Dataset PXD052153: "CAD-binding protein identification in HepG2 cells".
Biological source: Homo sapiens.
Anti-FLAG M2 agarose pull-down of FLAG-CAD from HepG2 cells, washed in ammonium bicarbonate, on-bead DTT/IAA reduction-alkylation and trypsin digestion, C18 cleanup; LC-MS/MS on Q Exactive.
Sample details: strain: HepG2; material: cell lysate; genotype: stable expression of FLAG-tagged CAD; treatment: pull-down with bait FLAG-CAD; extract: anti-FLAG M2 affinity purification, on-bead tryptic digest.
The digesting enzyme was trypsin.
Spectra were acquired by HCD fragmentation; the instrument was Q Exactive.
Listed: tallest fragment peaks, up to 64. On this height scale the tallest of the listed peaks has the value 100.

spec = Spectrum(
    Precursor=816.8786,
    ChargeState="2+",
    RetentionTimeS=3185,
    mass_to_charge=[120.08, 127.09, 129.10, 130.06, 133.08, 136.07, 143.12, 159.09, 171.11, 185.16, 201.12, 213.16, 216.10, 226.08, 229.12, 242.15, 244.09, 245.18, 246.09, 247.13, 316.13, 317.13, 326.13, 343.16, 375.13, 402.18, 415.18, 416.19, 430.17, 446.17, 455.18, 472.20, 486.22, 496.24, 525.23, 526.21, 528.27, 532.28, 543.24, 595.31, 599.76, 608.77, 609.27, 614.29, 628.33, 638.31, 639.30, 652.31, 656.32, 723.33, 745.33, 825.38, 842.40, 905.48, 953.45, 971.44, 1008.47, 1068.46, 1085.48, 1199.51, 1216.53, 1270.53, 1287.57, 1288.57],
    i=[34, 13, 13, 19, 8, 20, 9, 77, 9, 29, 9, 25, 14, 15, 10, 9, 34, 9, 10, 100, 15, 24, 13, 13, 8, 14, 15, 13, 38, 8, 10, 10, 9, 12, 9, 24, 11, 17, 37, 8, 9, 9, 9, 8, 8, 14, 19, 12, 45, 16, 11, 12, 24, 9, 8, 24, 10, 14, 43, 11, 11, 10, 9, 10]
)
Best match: QDVEALWENMAVID
Probability correct: 99%
Modifications: none
Formula: C71H109N17O25S
Matched intensity: 67%
Bond coverage: 9 of 13
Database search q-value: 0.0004
Source protein: Multifunctional protein CAD (CAD, P27708)
Protein positions: 1668-1681
Species: Homo sapiens
Specificity: one end was not made by the enzyme
Order not shown by the fragments: Q1-D2, A5-L6, A11-V12, I13-D14
What each peak is: 143.12 -> int. AV-CO; 159.09 -> imm(W); 171.11 -> int. AV; 185.16 -> int. VI-CO; 213.16 -> int. VI; 216.10 -> a(2); 226.08 -> b(2)-H2O; 229.12 -> y(2)-H2O; 244.09 -> b(2); 246.09 -> int. NM; 247.13 -> y(2); 316.13 -> int. WE; 317.13 -> int. NMA; 326.13 -> b(3)-NH3; 343.16 -> b(3); 375.13 -> int. ENM; 415.18 -> int. DVEA; 416.19 -> int. NMAV; 430.17 -> int. WEN; 446.17 -> int. ENMA; 455.18 -> b(4)-NH3; 472.20 -> b(4); 525.23 -> b(5)-H2O; 526.21 -> b(5)-NH3; 628.33 -> a(6); 638.31 -> b(6)-H2O; 639.30 -> b(6)-NH3; 656.32 -> b(6); 825.38 -> b(7)-NH3; 842.40 -> b(7); 971.44 -> b(8); 1068.46 -> b(9)-NH3; 1085.48 -> b(9); 1216.53 -> b(10); 1270.53 -> b(11)-NH3